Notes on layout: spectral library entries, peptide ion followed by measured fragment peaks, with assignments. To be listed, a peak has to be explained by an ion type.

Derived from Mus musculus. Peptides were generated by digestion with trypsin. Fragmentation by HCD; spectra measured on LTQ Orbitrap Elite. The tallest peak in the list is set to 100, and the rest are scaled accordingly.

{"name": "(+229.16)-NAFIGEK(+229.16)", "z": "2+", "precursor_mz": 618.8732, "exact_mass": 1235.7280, "msms": [
  {"mz": 230.171, "intensity": 100, "assignment": "tag ion"},
  {"mz": 562.329, "intensity": 37, "assignment": "b3"},
  {"mz": 415.253, "intensity": 26, "assignment": "b2"},
  {"mz": 344.214, "intensity": 23, "assignment": "b1"},
  {"mz": 675.419, "intensity": 17, "assignment": "y4"},
  {"mz": 376.277, "intensity": 17, "assignment": "y1"},
  {"mz": 387.256, "intensity": 13, "assignment": "a2"},
  {"mz": 534.326, "intensity": 10, "assignment": "a3"},
  {"mz": 316.219, "intensity": 9, "assignment": "a1"},
  {"mz": 822.491, "intensity": 6, "assignment": "y5"},
  {"mz": 120.081, "intensity": 6, "assignment": "Imm-F"},
  {"mz": 102.055, "intensity": 5, "assignment": "Imm-E"},
  {"mz": 505.321, "intensity": 5, "assignment": "y2"},
  {"mz": 893.532, "intensity": 4, "assignment": "y6"},
  {"mz": 732.426, "intensity": 4, "assignment": "b5"},
  {"mz": 861.461, "intensity": 3, "assignment": "b6"}
]}
Chance of being right: 0.95

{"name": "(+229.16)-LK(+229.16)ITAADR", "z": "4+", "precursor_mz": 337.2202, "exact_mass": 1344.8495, "msms": [
  {"mz": 230.171, "intensity": 100, "assignment": "tag ion"},
  {"mz": 350.760, "intensity": 69, "assignment": "b2^2"},
  {"mz": 290.146, "intensity": 52, "assignment": "y2"},
  {"mz": 175.119, "intensity": 50, "assignment": "y1"},
  {"mz": 533.269, "intensity": 26, "assignment": "y5"},
  {"mz": 343.255, "intensity": 26, "assignment": "b1"},
  {"mz": 315.260, "intensity": 16, "assignment": "a1"},
  {"mz": 273.120, "intensity": 10, "assignment": "y2-NH3"},
  {"mz": 226.119, "intensity": 8, "assignment": "int(TAA-H2O)"},
  {"mz": 516.243, "intensity": 8, "assignment": "y5-NH3"},
  {"mz": 158.093, "intensity": 7, "assignment": "y1-NH3"},
  {"mz": 407.302, "intensity": 6, "assignment": "b3^2"},
  {"mz": 112.087, "intensity": 4, "assignment": "Imm-R-NH3"},
  {"mz": 646.353, "intensity": 4, "assignment": "y6"},
  {"mz": 244.130, "intensity": 3, "assignment": "int(TAA)"}
]}
Chance of being right: 0.99

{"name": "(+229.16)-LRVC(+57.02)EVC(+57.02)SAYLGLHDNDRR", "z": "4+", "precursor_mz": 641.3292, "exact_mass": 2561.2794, "msms": [
  {"mz": 136.076, "intensity": 100, "assignment": "Imm-Y"},
  {"mz": 110.071, "intensity": 87, "assignment": "Imm-H"},
  {"mz": 230.171, "intensity": 63, "assignment": "tag ion"},
  {"mz": 175.119, "intensity": 62, "assignment": "y1"},
  {"mz": 652.837, "intensity": 49, "assignment": "b9^2"},
  {"mz": 617.318, "intensity": 40, "assignment": "b8^2"},
  {"mz": 133.043, "intensity": 31, "assignment": "Imm-C(cam)"},
  {"mz": 166.114, "intensity": 28, "assignment": "y2^2"},
  {"mz": 573.803, "intensity": 25, "assignment": "b7^2"},
  {"mz": 331.221, "intensity": 24, "assignment": "y2"},
  {"mz": 280.649, "intensity": 23, "assignment": "y4^2"},
  {"mz": 734.369, "intensity": 22, "assignment": "b10^2"},
  {"mz": 658.291, "intensity": 20, "assignment": "y5-NH3"},
  {"mz": 444.253, "intensity": 19, "assignment": "b5^2"},
  {"mz": 112.087, "intensity": 18, "assignment": "Imm-R-NH3"},
  {"mz": 581.400, "intensity": 17, "assignment": "b3-NH3"},
  {"mz": 965.459, "intensity": 16, "assignment": "y8-NH3"},
  {"mz": 314.194, "intensity": 15, "assignment": "y2-NH3"},
  {"mz": 795.353, "intensity": 15, "assignment": "y6-NH3"},
  {"mz": 398.178, "intensity": 15, "assignment": "y6-NH3^2"},
  {"mz": 870.474, "intensity": 14, "assignment": "b5-NH3"},
  {"mz": 253.093, "intensity": 13, "assignment": "int(HD)"},
  {"mz": 482.328, "intensity": 13, "assignment": "b2-NH3"},
  {"mz": 406.691, "intensity": 12, "assignment": "y6^2"},
  {"mz": 102.055, "intensity": 12, "assignment": "Imm-E"},
  {"mz": 608.311, "intensity": 12, "assignment": "b8-H2O^2"},
  {"mz": 543.266, "intensity": 11, "assignment": "y4-NH3"},
  {"mz": 493.788, "intensity": 11, "assignment": "b6^2"},
  {"mz": 482.164, "intensity": 11, "assignment": "int(HDND)"},
  {"mz": 819.421, "intensity": 11, "assignment": "b12^2"}
]}
Chance of being right: 0.99

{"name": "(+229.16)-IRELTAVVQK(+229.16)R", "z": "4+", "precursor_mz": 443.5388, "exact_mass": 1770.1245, "msms": [
  {"mz": 230.171, "intensity": 100, "assignment": "tag ion"},
  {"mz": 175.119, "intensity": 47, "assignment": "y1"},
  {"mz": 457.287, "intensity": 40, "assignment": "b6^2"},
  {"mz": 515.833, "intensity": 35, "assignment": "y7^2"},
  {"mz": 611.373, "intensity": 34, "assignment": "b3-NH3"},
  {"mz": 465.309, "intensity": 34, "assignment": "y6^2"},
  {"mz": 506.823, "intensity": 33, "assignment": "b7^2"},
  {"mz": 482.330, "intensity": 26, "assignment": "b2-NH3"},
  {"mz": 421.770, "intensity": 20, "assignment": "b5^2"},
  {"mz": 429.791, "intensity": 18, "assignment": "y5^2"},
  {"mz": 343.255, "intensity": 15, "assignment": "b1"},
  {"mz": 515.351, "intensity": 15, "assignment": "y2-NH3"},
  {"mz": 643.410, "intensity": 14, "assignment": "y3-NH3"},
  {"mz": 250.182, "intensity": 14, "assignment": "b2^2"},
  {"mz": 112.087, "intensity": 13, "assignment": "Imm-R-NH3"},
  {"mz": 102.055, "intensity": 13, "assignment": "Imm-E"},
  {"mz": 101.071, "intensity": 11, "assignment": "Imm-Q"},
  {"mz": 572.375, "intensity": 11, "assignment": "y8^2"},
  {"mz": 636.897, "intensity": 10, "assignment": "y9^2"},
  {"mz": 380.256, "intensity": 10, "assignment": "y4^2"},
  {"mz": 913.570, "intensity": 10, "assignment": "b6"},
  {"mz": 314.703, "intensity": 9, "assignment": "b3^2"},
  {"mz": 742.478, "intensity": 9, "assignment": "y4-NH3"},
  {"mz": 315.260, "intensity": 8, "assignment": "a1"},
  {"mz": 724.457, "intensity": 8, "assignment": "b4-NH3"},
  {"mz": 706.436, "intensity": 7, "assignment": "y10-NH3^2"},
  {"mz": 556.360, "intensity": 7, "assignment": "b8^2"},
  {"mz": 173.092, "intensity": 7, "assignment": "int(TA)"}
]}
Chance of being right: 0.99

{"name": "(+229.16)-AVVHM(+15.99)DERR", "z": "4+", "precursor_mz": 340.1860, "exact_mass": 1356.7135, "msms": [
  {"mz": 110.071, "intensity": 100, "assignment": "Imm-H"},
  {"mz": 301.208, "intensity": 75, "assignment": "b1"},
  {"mz": 400.277, "intensity": 54, "assignment": "b2"},
  {"mz": 230.171, "intensity": 51, "assignment": "tag ion"},
  {"mz": 175.119, "intensity": 47, "assignment": "y1"},
  {"mz": 230.636, "intensity": 38, "assignment": "y3^2"},
  {"mz": 273.213, "intensity": 26, "assignment": "a1"},
  {"mz": 372.281, "intensity": 25, "assignment": "a2"},
  {"mz": 499.345, "intensity": 21, "assignment": "b3"},
  {"mz": 112.087, "intensity": 16, "assignment": "Imm-R-NH3"},
  {"mz": 158.093, "intensity": 10, "assignment": "y1-NH3"},
  {"mz": 443.236, "intensity": 7, "assignment": "y3-NH3"},
  {"mz": 471.351, "intensity": 6, "assignment": "a3"},
  {"mz": 558.265, "intensity": 6, "assignment": "y4-NH3"},
  {"mz": 288.149, "intensity": 6, "assignment": "y4^2"},
  {"mz": 314.195, "intensity": 5, "assignment": "y2-NH3"}
]}
Chance of being right: 0.99